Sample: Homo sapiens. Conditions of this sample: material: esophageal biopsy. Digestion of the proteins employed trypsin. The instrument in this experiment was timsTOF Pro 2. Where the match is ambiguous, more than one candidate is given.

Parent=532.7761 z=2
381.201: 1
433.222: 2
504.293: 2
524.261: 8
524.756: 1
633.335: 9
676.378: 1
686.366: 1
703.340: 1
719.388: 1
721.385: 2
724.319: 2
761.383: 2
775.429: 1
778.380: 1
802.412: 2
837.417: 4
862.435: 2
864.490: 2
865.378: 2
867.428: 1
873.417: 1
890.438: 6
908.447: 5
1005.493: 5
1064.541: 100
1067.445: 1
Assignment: RALYEAGER - high
Mass error: -3.2 ppm
Protein: Annexin A1 (ANXA1, P04083)
Protein positions: 204-212
Organism: Homo sapiens
Labelled peaks: y6 (724.319) | y7 (837.417) | y8 (908.447) | b4 (504.293) | b5 (633.335) | b7++ (381.201) | b8 (890.438) | b6-H2O (686.366) | b8-NH3 (873.417) | p-NH3++ (524.261) | p (1064.541)